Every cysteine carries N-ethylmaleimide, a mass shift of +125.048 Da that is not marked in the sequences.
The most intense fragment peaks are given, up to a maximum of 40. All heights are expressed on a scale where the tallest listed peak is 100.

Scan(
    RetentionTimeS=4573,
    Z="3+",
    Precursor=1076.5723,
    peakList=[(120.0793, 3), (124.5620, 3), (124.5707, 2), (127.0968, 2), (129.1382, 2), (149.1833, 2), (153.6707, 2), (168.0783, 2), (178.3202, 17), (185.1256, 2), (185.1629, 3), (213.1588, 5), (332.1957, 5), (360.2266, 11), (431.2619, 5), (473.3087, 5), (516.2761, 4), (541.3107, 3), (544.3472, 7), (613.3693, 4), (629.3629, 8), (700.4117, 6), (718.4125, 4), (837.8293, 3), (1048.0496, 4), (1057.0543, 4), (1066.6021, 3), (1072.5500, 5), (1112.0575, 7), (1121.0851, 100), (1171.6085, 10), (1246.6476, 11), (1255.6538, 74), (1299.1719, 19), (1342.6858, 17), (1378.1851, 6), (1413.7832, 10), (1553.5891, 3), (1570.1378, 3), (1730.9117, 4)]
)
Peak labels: [(120.0793, "imm F"), (185.1629, "a2"), (213.1588, "b2"), (332.1957, "int(FLA)"), (360.2266, "b3"), (431.2619, "int(VFLA)"), (473.3087, "b4"), (541.3107, "y5"), (544.3472, "b5"), (613.3693, "b6-H2O"), (700.4117, "b7-H2O"), (718.4125, "b7"), (1066.6021, "y10"), (1072.5500, "y21^2"), (1112.0575, "y22-H2O^2"), (1121.0851, "y22^2"), (1171.6085, "y23^2"), (1246.6476, "y25-H2O^2"), (1255.6538, "y25^2"), (1299.1719, "y26^2"), (1342.6858, "y27^2"), (1378.1851, "y28^2"), (1413.7832, "y13"), (1730.9117, "y16")]
Call: LVFLASSPATPPGTSASTEPHLNLANLASVHK
Reliability: 0.90
Formula: C144H231N39O45; Precursor mass error: -1.1 ppm; Intensity explained: 84%; Bonds covered: 13 of 31; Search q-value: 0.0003; Order not shown by the fragments: L1-V2, P8-A9, P12-A16, S17-E19, P20-L22, N23-L27, A28-K32

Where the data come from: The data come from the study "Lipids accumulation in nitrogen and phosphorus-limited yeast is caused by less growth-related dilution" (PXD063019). Species in the dataset: Yarrowia lipolytica and Rhodotorula toruloides. Sample conditions: strain: IFO0880; material: cells; method: label-free data-dependent acquisition, Orbitrap Fusion Lumos. Digest: trypsin. Fragmented by HCD.